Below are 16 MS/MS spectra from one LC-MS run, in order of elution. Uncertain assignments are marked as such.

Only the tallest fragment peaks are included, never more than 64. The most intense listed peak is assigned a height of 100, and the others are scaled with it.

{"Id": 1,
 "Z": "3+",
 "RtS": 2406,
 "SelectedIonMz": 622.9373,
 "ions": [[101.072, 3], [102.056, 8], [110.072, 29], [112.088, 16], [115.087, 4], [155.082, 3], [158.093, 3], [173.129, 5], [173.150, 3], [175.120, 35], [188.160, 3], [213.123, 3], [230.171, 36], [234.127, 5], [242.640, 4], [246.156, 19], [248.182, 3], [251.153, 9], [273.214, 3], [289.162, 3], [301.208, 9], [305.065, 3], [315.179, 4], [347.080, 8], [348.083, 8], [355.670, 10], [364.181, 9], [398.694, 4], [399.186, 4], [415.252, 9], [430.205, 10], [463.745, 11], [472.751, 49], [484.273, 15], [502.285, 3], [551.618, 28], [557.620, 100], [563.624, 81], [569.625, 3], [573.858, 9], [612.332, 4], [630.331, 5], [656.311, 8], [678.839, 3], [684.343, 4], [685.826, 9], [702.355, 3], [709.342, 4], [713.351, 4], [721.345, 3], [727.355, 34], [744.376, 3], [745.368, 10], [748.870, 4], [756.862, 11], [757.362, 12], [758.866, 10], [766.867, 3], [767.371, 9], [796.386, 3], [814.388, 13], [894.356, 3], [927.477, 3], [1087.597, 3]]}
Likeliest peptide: (tmt)-ANS(ph)QDSLASRDS(ph)AR
Assignment confidence: 75%
Alternatives: (tmt)-ANSQDS(ph)LASRDS(ph)AR (confidence 10%); (tmt)-ANS(ph)QDSLAS(ph)RDSAR (confidence 10%)
The fragments leave the site open.
From protein: Microtubule-associated protein 1S (Map1s, Q8C052)
Fragment ions (top candidate):
472.751  y9-H3PO4++
230.171  intact tag
175.120  y1
727.355  b5-H3PO4
246.156  y2
112.088  immonium R-NH3
484.273  b3-H3PO4
814.388  b6-H3PO4
430.205  y4-H3PO4
301.208  b1
415.252  b2
612.332  b4-H3PO4
315.179  y3-H3PO4
158.093  y1-NH3
101.072  immonium Q
678.839  b11-H3PO4++
273.214  a1
744.376  y7-H3PO4
927.477  b7-H3PO4
894.356  b6-H2O

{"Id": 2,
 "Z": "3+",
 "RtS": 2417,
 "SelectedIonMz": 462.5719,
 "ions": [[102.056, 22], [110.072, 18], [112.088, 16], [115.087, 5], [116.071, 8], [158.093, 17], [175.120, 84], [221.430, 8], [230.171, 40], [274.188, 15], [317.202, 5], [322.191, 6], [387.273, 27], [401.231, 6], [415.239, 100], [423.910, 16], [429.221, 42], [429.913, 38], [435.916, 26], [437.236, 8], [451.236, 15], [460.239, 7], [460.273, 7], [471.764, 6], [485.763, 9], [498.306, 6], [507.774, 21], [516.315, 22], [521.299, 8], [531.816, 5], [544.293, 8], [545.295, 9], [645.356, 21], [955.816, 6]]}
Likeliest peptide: (tmt)-STS(ph)REELVR
Assignment confidence: 55%
Alternatives: (tmt)-ST(ph)SREELVR (confidence 35%); (tmt)-S(ph)TSREELVR (confidence 5%)
The fragments leave the site open.
From protein: Striated muscle-specific serine/threonine-protein kinase (Speg, Q62407)
Fragment ions (top candidate):
175.120  y1
230.171  intact tag
429.913  precursor-H3PO4+++
387.273  y3
102.056  immonium E
516.315  y4
645.356  y5
507.774  b7-H3PO4++
158.093  y1-NH3
112.088  immonium R-NH3
274.188  y2
451.236  b6-H3PO4++
322.191  b4-H3PO4++
498.306  y4-H2O
401.231  y6++
317.202  b1

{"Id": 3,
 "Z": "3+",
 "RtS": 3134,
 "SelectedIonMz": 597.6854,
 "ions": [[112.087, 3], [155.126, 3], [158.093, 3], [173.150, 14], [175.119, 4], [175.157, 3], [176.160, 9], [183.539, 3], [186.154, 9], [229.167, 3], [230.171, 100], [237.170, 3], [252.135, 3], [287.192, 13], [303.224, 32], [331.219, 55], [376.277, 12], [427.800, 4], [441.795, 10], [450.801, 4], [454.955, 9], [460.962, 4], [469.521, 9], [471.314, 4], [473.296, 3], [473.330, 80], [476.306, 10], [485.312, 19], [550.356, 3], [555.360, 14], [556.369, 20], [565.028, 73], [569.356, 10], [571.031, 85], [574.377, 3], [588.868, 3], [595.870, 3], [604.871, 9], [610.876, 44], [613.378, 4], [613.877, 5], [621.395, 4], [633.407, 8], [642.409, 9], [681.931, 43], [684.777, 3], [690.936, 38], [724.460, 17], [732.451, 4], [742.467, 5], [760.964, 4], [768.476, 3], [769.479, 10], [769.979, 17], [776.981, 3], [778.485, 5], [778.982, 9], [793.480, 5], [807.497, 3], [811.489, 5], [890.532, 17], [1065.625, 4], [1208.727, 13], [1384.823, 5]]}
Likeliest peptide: (tmt)-TPPK(tmt)SPAT(ph)PK(tmt)
Assignment confidence: 80%
Alternatives: (tmt)-TPPK(tmt)S(ph)PATPK(tmt) (confidence 20%)
The fragments leave the site open.
From protein: Microtubule-associated protein 2 (Map2, P20357)
Fragment ions (top candidate):
230.171  intact tag
473.330  y2
565.028  precursor-H3PO4+++
331.219  b1
610.876  b8-H3PO4++
681.931  y9-H3PO4++
303.224  a1
556.369  y3-H3PO4
485.312  b5++
724.460  y5-H3PO4
376.277  y1
569.356  b7++
441.795  b4++
476.306  b5-H2O++
633.407  y8-H3PO4++
811.489  y6-H3PO4
807.497  int(PPK(tmt)SPA)
237.170  y2++

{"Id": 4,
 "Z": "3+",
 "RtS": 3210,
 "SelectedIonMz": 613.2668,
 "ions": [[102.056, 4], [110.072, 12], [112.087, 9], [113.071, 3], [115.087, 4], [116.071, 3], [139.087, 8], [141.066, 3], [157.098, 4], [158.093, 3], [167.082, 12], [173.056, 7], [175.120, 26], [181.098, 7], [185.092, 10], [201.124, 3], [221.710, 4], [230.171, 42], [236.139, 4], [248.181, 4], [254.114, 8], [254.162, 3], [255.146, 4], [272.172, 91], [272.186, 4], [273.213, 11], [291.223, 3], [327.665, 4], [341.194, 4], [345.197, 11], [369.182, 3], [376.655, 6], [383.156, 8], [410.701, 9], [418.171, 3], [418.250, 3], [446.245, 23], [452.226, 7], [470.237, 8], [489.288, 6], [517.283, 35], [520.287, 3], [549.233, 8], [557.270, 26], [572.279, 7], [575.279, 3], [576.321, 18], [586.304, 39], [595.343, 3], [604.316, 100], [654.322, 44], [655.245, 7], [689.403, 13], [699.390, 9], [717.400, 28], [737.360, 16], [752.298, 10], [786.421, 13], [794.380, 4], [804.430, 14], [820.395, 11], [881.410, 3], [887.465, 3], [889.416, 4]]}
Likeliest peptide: (tmt)-DTASLSTT(ph)PSES(ph)PR
Assignment confidence: 95%
From protein: Gephyrin (Gphn, Q8BUV3)
Fragment ions:
604.316  b4
272.172  y2
654.322  y6-H3PO4
230.171  intact tag
586.304  b4-H2O
517.283  b3
717.400  b5
175.120  y1
557.270  y5-H3PO4
446.245  b2
576.321  a4
804.430  b6
689.403  a5
786.421  b6-H2O
167.082  int(PS-H2O)
345.197  b1
752.298  y6
185.092  int(PS)
699.390  b5-H2O
112.087  immonium R-NH3
470.237  y4-H3PO4
655.245  y5
376.655  y6++
489.288  a3
341.194  y3-H3PO4
102.056  immonium E
327.665  y6-H3PO4++
255.146  y2-NH3
157.098  int(PS-CO)
158.093  y1-NH3
201.124  int(SL)
887.465  b7-H2O
418.250  a2
418.171  y7-H3PO4++
254.162  y2-H2O

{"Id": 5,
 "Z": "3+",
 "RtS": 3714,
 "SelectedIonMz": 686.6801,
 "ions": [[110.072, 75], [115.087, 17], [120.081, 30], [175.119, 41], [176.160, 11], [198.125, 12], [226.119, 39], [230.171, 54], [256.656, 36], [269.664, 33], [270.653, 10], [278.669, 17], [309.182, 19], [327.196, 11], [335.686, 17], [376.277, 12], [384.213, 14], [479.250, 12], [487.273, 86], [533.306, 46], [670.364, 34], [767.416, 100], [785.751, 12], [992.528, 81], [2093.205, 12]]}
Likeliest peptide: (tmt)-STS(ph)PPSSLPQPHGSTLR
Assignment confidence: 65%
Alternatives: (tmt)-ST(ph)SPPSSLPQPHGSTLR (confidence 10%); (tmt)-S(ph)TSPPSSLPQPHGSTLR (confidence 5%); another sequence or form (confidence 20%)
The fragments leave the site open.
From protein: Whirlin (Whrn, Q80VW5)
Fragment ions (top candidate):
767.416  y7
487.273  b3-H3PO4
992.528  y9
110.072  immonium H
230.171  intact tag
533.306  y5
175.119  y1
226.119  int(PQ)
670.364  y6
335.686  y6++
384.213  y7++
198.125  int(PQ-CO)

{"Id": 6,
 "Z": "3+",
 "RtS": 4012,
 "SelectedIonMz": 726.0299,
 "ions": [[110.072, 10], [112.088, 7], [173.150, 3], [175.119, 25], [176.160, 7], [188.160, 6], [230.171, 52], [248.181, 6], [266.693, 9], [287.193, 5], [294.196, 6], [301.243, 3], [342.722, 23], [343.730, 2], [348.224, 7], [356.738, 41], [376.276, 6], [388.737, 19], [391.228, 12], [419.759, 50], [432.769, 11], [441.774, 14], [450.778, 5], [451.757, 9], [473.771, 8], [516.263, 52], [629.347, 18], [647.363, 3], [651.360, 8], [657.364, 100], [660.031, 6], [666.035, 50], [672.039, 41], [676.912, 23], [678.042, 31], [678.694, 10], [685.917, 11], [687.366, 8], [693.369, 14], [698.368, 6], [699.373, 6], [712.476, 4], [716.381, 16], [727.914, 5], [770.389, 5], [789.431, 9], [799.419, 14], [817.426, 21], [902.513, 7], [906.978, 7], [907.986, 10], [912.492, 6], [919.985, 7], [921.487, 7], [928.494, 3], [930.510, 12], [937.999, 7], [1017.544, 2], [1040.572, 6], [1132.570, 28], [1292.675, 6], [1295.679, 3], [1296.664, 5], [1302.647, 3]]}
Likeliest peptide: (tmt)-GNDLSTISDTS(ph)PM(ox)K(tmt)R
Assignment confidence: 85%
Alternatives: (tmt)-GNDLSTISDT(ph)SPM(ox)K(tmt)R (confidence 10%)
The fragments leave the site open.
From protein: Voltage-dependent P/Q-type calcium channel subunit alpha-1A (Cacna1a, P97445)
Fragment ions (top candidate):
516.263  b3
230.171  intact tag
356.738  y4-CH4SO++
1132.570  b9
175.119  y1
817.426  b6
388.737  y4++
629.347  b4
716.381  b5
693.369  precursor-H3PO4+++
799.419  b6-H2O
930.510  b7
266.693  y2++
789.431  a6
473.771  y6-H3PO4++
112.088  immonium R-NH3
902.513  a7
698.368  b5-H2O
287.193  b1
1302.647  b11-H3PO4
1017.544  b8

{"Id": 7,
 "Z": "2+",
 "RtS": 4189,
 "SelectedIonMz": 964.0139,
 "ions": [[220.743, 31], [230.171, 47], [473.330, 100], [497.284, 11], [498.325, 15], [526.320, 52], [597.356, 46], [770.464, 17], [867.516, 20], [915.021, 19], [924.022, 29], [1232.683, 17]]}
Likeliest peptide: (tmt)-GPAAAPGAAS(ph)PPAEPK(tmt)
Assignment confidence: 90%
From protein: Ubiquilin-2 (Ubqln2, Q9QZM0)
Fragment ions:
473.330  y2
526.320  b4
230.171  intact tag
597.356  b5
867.516  y6
915.021  precursor-H3PO4++
1232.683  y11-H3PO4
770.464  y5
498.325  a4

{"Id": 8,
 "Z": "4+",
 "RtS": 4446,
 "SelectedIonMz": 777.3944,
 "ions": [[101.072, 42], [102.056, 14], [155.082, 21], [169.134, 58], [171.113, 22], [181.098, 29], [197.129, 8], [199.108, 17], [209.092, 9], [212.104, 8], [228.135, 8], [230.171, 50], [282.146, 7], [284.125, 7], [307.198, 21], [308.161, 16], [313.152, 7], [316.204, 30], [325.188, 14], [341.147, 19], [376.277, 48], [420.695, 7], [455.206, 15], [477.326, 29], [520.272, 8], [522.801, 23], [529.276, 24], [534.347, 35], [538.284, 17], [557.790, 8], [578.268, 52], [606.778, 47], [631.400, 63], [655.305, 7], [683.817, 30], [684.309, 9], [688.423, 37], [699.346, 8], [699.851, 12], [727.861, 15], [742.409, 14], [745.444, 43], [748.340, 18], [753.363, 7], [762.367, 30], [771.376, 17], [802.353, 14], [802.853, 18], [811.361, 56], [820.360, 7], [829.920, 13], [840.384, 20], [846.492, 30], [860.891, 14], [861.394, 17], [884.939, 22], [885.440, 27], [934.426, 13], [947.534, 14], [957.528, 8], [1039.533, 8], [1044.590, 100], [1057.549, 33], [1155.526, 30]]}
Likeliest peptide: (tmt)-ARS(ph)TDSLDGPGEGSVQPVPTTGGPGTK(tmt)
Assignment confidence: 70%
Alternatives: (tmt)-ARST(ph)DSLDGPGEGSVQPVPTTGGPGTK(tmt) (confidence 25%)
The fragments leave the site open.
From protein: Rho GTPase-activating protein 33 (Arhgap33, Q80YF9)
Fragment ions (top candidate):
1044.590  y9
631.400  y4
169.134  int(PV-CO)
811.361  b14-H2O++
578.268  b8++
230.171  intact tag
376.277  y1
606.778  b9++
745.444  y6
101.072  immonium Q
688.423  y5
534.347  y3
1057.549  b8-H3PO4
316.204  y4++
846.492  y7
683.817  b11++
1155.526  b8
181.098  int(PT-H2O)
477.326  y2
885.440  b16-H3PO4++ 13C
529.276  b8-H3PO4++
522.801  y9++
884.939  b16-H3PO4++
171.113  int(PT-CO)
307.198  y4-H2O++
155.082  int(GP)
840.384  b5
341.147  int(GPGE)
748.340  b12++
199.108  int(PT)
771.376  b14-H3PO4++
861.394  b15-NH3++
455.206  b6-H2O++
727.861  b13-H3PO4++
860.891  b15-H2O++
742.409  b5-H3PO4
325.188  int(VQP)
102.056  immonium E
947.534  y8
699.851  b12-H3PO4++ 13C
699.346  b12-H3PO4++
197.129  int(PV)
212.104  int(GPG)
557.790  b9-H3PO4++
228.135  int(VQ)
420.695  b5++
655.305  b10++
820.360  b14++
313.152  int(TGGP)
284.125  int(PGE)

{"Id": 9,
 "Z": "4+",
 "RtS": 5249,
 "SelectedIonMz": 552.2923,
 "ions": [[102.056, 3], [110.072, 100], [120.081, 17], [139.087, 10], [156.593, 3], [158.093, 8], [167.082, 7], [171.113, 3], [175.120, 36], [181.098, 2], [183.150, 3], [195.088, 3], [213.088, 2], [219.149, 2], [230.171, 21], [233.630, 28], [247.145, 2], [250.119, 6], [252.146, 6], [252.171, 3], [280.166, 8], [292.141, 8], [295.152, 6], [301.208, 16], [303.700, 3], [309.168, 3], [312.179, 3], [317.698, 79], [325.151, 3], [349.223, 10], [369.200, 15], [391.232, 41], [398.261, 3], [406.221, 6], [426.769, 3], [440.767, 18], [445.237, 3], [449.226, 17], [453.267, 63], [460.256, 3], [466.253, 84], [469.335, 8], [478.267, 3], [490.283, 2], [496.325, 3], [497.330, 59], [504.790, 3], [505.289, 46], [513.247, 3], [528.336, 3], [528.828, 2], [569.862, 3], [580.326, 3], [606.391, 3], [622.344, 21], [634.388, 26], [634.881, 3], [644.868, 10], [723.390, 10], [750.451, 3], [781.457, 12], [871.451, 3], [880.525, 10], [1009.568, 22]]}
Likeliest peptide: (tmt)-APVHFVEPLS(ph)PTGVPGHR
Assignment confidence: 99%
From protein: Calmodulin-regulated spectrin-associated protein 1 (Camsap1, A2AHC3)
Fragment ions:
110.072  immonium H
466.253  y4
317.698  b4++
497.330  b3
505.289  b7++
391.232  b5++
175.120  y1
233.630  y4++
634.388  b4
1009.568  b7
230.171  intact tag
622.344  y6
440.767  b6++
120.081  immonium F
449.226  y4-NH3
301.208  b1
369.200  y3
781.457  b5
723.390  y7
880.525  b6
644.868  b10-H3PO4++
469.335  a3
158.093  y1-NH3
292.141  int(PGH)
295.152  y2-NH3
398.261  b2
312.179  y2
445.237  y9-H3PO4++
102.056  immonium E
606.391  a4
156.593  y2++
195.088  int(GH)
513.247  int(HFVE)
580.326  int(PVHFV)
247.145  int(FV)
219.149  int(FV-CO)

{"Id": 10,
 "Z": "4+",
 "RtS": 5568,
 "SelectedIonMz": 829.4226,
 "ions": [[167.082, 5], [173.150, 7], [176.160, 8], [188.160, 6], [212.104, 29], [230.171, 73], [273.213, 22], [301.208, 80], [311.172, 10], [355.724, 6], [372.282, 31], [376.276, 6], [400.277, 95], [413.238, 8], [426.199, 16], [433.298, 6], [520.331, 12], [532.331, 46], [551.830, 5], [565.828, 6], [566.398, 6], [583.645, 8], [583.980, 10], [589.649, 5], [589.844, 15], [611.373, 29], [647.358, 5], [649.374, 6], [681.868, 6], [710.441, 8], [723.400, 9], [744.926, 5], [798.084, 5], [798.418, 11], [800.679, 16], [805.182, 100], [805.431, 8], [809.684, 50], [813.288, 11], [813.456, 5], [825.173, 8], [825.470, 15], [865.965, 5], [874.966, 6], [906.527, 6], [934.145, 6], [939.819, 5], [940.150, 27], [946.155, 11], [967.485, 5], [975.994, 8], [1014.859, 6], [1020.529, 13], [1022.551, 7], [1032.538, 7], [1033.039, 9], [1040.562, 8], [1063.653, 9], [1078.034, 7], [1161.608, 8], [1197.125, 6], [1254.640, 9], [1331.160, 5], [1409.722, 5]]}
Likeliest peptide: (tmt)-AVPNVDAGSIISDTERS(ph)DDGK(tmt)ESGK(tmt)
Assignment confidence: 80%
Alternatives: (tmt)-AVPNVDAGSIISDT(ph)ERSDDGK(tmt)ESGK(tmt) (confidence 15%)
The fragments leave the site open.
From protein: Neurobeachin (Nbea, Q9EPN1)
Fragment ions (top candidate):
400.277  b2
301.208  b1
230.171  intact tag
532.331  y6++
372.282  a2
212.104  int(PN)
611.373  b4
273.213  a1
426.199  int(PNVD)
825.470  b6
589.844  y7++
520.331  y3
311.172  int(VPN)
1033.039  y15-H3PO4++ 13C
1063.653  y6
825.173  precursor-NH3++++
1040.562  b9
710.441  b5
975.994  y14-H3PO4++
1032.538  y15-H3PO4++
1022.551  b9-H2O
376.276  y1
649.374  y4
433.298  y2
874.966  y12-H3PO4++
681.868  y9-H3PO4++
647.358  y8++

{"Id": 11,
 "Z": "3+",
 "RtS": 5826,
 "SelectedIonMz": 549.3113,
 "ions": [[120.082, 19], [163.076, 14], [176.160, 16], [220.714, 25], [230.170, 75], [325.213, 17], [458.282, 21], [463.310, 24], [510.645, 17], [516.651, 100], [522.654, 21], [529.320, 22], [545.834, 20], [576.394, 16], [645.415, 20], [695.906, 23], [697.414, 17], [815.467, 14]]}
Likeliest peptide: (tmt)-IDAFRAS(ph)LSK(tmt)
Assignment confidence: 98%
From protein: Phosphoglycerate kinase 1 (Pgk1, P09411)
Fragment ions:
516.651  precursor-H3PO4+++
230.170  intact tag
463.310  y2
529.320  b3
458.282  b2
545.834  y8-H3PO4++
645.415  y4-H3PO4
120.082  immonium F
576.394  y3
815.467  b5-NH3

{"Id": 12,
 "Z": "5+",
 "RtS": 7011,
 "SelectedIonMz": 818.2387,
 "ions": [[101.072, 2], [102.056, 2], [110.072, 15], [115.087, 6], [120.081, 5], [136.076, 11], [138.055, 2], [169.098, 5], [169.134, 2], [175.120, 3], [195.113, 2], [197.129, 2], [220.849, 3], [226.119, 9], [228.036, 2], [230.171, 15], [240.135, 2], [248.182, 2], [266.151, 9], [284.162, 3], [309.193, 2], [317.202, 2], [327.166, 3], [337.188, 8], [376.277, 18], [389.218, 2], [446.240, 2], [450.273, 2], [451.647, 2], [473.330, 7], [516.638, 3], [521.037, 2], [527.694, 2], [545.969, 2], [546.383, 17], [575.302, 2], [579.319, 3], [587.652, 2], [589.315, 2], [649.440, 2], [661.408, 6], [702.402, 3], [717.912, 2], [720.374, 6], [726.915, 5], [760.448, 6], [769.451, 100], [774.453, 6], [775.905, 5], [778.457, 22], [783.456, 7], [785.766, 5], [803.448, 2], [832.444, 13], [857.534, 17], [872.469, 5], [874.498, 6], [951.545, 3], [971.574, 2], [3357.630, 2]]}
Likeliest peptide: (tmt)-NSSAITS(ph)PK(tmt)GS(ph)LPPAALEPQTTVIHNPVDGIK(tmt)
Assignment confidence: 90%
From protein: Calcium/calmodulin-dependent protein kinase type II subunit beta (Camk2b, P28652)
Fragment ions:
376.277  y1
546.383  y3
857.534  y6
230.171  intact tag
110.072  immonium H
832.444  b12-H3PO4++
266.151  int(PPA)
337.188  int(PPAA)
874.498  y14++
661.408  y4
872.469  b7-H3PO4
775.905  b11-H3PO4++
579.319  int(PPAALE)
327.166  int(PQT)
702.402  b5
589.315  b4
971.574  y7
240.135  int(PAA)
101.072  immonium Q
803.448  b6
450.273  int(PPAAL)
102.056  immonium E

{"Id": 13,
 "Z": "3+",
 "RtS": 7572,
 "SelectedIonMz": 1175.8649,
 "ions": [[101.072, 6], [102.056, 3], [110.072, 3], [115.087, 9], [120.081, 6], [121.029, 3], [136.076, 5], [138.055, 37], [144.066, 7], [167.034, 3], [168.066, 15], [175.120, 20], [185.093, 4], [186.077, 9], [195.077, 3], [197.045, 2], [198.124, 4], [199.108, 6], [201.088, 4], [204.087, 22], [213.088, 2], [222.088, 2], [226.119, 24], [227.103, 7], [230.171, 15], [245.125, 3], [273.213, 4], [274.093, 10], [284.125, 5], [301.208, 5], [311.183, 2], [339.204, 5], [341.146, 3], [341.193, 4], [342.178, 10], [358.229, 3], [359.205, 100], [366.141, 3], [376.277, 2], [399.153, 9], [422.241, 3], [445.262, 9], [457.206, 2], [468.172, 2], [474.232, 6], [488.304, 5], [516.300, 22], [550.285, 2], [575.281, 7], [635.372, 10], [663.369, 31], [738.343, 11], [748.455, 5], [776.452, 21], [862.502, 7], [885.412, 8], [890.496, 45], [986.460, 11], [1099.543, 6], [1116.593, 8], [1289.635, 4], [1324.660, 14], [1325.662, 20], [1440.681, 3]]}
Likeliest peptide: (tmt)-AGSAFLNPEGDS(ph)STEAENDPQLTFYTDPSR
Assignment confidence: 45%
Alternatives: (tmt)-AGSAFLNPEGDSS(ph)TEAENDPQLTFYTDPSR (confidence 30%); (tmt)-AGSAFLNPEGDSST(ph)EAENDPQLTFYTDPSR (confidence 25%)
The fragments leave the site open.
From protein: Astrotactin-1 (Astn1, Q61137)
Fragment ions (top candidate):
359.205  y3
890.496  b7
663.369  b5
226.119  int(PQ)
516.300  b4
776.452  b6
1325.662  y11 13C
175.120  y1
230.171  intact tag
1324.660  y11
738.343  y6
986.460  y8
635.372  a5
342.178  y3-NH3
445.262  b3
399.153  int(PEGD)
885.412  y7
1116.593  b9
575.281  y5
227.103  int(PE)
862.502  a7
120.081  immonium F
474.232  y4
1099.543  y9
199.108  int(PE-CO)
101.072  immonium Q
339.204  int(PQL)
284.125  int(PEG)
301.208  b1
488.304  a4
136.076  immonium Y
748.455  a6
198.124  int(PQ-CO)
201.088  int(EA)
185.093  int(PS)
273.213  a1
341.193  y3-H2O
341.146  int(NPE)
358.229  b2
102.056  immonium E
245.125  y2-NH3
213.088  int(DP)
457.206  y4-NH3

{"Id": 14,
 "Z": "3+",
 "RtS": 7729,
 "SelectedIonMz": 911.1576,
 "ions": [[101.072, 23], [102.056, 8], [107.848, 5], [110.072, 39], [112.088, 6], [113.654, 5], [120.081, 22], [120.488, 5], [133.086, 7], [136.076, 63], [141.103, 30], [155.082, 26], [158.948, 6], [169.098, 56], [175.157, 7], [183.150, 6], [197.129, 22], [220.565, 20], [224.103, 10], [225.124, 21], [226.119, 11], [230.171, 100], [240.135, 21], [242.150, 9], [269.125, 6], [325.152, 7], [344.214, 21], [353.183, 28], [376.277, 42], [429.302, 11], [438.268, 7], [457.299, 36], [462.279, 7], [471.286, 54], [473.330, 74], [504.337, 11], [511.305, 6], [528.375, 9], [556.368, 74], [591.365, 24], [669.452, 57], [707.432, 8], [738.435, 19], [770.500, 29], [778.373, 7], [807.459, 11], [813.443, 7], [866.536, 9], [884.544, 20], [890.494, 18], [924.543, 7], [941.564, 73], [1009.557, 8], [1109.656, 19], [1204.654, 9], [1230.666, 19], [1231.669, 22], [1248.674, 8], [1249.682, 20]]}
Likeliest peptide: (tmt)-NLVLTNGPALYPAATTS(ph)FSQK(tmt)
Assignment confidence: 85%
Alternatives: (tmt)-NLVLTNGPALYPAATT(ph)SFSQK(tmt) (confidence 5%); (tmt)-NLVLTNGPALYPAAT(ph)TSFSQK(tmt) (confidence 5%)
The fragments leave the site open.
From protein: Protein FAM163B (Fam163b, Q8BUM6)
Fragment ions (top candidate):
230.171  intact tag
556.368  b3
941.564  b7
136.076  immonium Y
669.452  b4
169.098  int(PA)
376.277  y1
457.299  b2
141.103  int(PA-CO)
770.500  b5
155.082  int(GP)
591.365  y3
101.072  immonium Q
120.081  immonium F
240.135  int(PAA)
344.214  b1
884.544  b6
738.435  y4
1109.656  b9
504.337  y2
429.302  a2
807.459  y5-H3PO4
226.119  int(GPA)
866.536  b6-H2O
528.375  a3
1009.557  y7-H3PO4
1248.674  y10-H3PO4
924.543  b7-NH3
269.125  int(NGP)

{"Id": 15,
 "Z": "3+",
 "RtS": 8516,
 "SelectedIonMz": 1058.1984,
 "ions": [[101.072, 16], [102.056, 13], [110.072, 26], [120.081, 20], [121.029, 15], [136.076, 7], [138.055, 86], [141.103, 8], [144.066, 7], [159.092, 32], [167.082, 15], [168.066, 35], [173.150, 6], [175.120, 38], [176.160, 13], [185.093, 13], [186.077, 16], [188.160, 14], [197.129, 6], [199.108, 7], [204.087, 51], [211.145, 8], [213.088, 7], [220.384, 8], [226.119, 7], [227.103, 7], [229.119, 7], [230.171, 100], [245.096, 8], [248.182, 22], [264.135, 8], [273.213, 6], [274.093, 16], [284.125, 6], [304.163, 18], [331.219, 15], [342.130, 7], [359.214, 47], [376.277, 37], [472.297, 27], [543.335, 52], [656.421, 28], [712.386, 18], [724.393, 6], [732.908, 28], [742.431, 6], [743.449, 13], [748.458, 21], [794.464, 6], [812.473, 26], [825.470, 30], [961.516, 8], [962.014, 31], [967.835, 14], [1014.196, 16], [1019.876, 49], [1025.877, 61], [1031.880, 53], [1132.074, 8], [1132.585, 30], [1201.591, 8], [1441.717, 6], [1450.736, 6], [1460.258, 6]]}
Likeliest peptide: (tmt)-ELALSS(ph)PEDLTQDFEELK(tmt)REER
Assignment confidence: 85%
Alternatives: another sequence or form (confidence 15%)
From protein: Microtubule-associated protein 1A (Map1a, Q9QYR6)
Fragment ions:
230.171  intact tag
543.335  b3
359.214  b1
175.120  y1
732.908  y9++
656.421  b4
472.297  b2
812.473  b6-H3PO4
120.081  immonium F
304.163  y2
101.072  immonium Q
331.219  a1
102.056  immonium E
743.449  b5
961.516  y13++
1132.074  y16++
342.130  int(PED)
724.393  y9-NH3++

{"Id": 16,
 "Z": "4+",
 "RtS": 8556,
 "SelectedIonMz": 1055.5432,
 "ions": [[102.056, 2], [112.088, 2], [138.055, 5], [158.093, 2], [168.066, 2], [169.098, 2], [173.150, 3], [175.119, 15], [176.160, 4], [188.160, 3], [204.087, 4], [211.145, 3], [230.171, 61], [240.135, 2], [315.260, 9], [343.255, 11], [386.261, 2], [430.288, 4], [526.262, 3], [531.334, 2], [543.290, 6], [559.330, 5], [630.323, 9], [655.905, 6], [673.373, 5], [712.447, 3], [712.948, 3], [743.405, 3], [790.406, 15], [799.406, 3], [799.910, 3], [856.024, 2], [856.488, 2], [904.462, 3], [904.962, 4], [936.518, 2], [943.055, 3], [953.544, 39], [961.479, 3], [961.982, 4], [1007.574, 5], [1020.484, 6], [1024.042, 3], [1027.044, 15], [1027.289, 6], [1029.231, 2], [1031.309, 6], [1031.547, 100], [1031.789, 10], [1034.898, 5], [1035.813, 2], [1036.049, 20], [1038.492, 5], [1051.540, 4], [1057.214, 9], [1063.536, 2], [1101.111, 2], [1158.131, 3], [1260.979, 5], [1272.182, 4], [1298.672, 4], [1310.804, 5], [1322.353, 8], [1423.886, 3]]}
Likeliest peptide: (tmt)-ISENYSDK(tmt)S(ph)DVENADESSSSILK(tmt)PLISPAAER
Assignment confidence: 80%
Alternatives: (tmt)-ISENYS(ph)DK(tmt)SDVENADESSSSILK(tmt)PLISPAAER (confidence 15%)
The fragments leave the site open.
From protein: Electrogenic sodium bicarbonate cotransporter 1 (Slc4a4, O88343)
Fragment ions (top candidate):
230.171  intact tag
953.544  y9
175.119  y1
790.406  b10-H3PO4++
343.255  b1
630.323  y6
315.260  a1
543.290  y5
1020.484  b7-H2O
655.905  y10++
559.330  b3
673.373  b4
1038.492  b7
1310.804  y10
1007.574  y17++
904.962  b12-H3PO4++ 13C
430.288  b2
961.982  b13-H3PO4++ 13C
712.948  y11++ 13C
904.462  b12-H3PO4++
1423.886  y11
943.055  y16++
526.262  y5-NH3
712.447  y11++
743.405  y7
961.479  b13-H3PO4++
102.056  immonium E
856.024  y14++
856.488  y8
112.088  immonium R-NH3
531.334  a3
240.135  int(PAA)
158.093  y1-NH3
936.518  y9-NH3

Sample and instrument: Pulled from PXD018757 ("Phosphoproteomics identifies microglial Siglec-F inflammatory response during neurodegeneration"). Source organism: Mus musculus. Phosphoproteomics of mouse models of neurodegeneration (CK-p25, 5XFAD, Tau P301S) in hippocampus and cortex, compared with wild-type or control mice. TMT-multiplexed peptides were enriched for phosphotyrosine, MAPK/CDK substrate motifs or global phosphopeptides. Recorded for this sample: method: TMT labelled, phosphopeptide enrichment, LC-MS/MS. Proteolytic enzyme: trypsin. The experiment used HCD for fragmentation.